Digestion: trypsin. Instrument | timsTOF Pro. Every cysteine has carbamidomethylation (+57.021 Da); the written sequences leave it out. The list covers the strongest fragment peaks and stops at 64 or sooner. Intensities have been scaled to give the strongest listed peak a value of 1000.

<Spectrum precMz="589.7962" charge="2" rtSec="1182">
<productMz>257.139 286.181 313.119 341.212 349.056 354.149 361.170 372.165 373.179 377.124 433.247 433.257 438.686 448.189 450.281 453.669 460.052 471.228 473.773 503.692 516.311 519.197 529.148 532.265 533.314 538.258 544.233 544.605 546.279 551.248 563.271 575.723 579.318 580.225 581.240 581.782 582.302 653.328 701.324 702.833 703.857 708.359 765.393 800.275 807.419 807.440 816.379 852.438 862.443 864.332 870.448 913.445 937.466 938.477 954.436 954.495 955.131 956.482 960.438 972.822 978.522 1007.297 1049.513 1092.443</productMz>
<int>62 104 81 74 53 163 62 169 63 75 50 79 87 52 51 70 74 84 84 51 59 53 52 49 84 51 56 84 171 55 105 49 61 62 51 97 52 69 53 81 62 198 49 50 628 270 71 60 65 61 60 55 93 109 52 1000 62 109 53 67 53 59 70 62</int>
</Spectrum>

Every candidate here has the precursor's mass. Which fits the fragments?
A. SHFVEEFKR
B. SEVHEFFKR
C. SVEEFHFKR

Chosen: A (SHFVEEFKR).

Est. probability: 0.99
Assignments: 286.181 [y2-NH3]; 354.149 [b3-H2O]; 372.165 [b3]; 433.257 [y3-NH3]; 438.686 [b7++]; 450.281 [y3]; 471.228 [b4]; 546.279 [y8++]; 579.318 [y4]; 708.359 [y5]; 807.440 [y6]; 937.466 [y7-NH3]; 938.477 [y7-NH3 13C]; 954.495 [y7]